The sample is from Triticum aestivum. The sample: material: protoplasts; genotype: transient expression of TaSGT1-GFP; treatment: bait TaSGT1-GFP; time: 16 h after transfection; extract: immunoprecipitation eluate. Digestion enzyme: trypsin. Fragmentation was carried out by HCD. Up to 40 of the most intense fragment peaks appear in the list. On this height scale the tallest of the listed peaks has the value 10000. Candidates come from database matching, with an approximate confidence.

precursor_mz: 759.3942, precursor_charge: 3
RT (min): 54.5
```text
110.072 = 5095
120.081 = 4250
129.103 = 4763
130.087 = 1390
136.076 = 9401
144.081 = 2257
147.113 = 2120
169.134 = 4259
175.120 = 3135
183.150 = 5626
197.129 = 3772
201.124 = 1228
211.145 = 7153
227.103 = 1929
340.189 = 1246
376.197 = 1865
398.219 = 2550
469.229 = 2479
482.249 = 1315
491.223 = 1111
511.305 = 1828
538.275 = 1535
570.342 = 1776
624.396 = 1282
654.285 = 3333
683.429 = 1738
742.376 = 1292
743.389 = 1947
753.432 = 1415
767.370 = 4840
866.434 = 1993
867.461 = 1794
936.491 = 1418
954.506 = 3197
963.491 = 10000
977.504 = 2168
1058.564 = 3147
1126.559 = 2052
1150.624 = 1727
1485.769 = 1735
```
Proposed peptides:
* FLHIIENSPVYPVIYDSNR	0.99
Modifications: none | Theoretical neutral mass: 2275.1637 Da | Neutral mass: 2275.161 Da | Order not fixed by the main ion series: F1-H3, P9-V10, S17-N18
Peak assignments: y8 963.491; imm(Y) 136.076; imm(H) 110.072; y6 767.370; int. PV-CO 169.134; imm(F) 120.081; int. PV 197.129; y5 654.285; b8 954.506; y1 175.120; b3 398.219; y9 1126.559; y7 866.434; y3 376.197; b4 511.305; b7 867.461; b10 1150.624; b8-H2O 936.491; b6 753.432; y8++ 482.249; b5 624.396; y4 491.223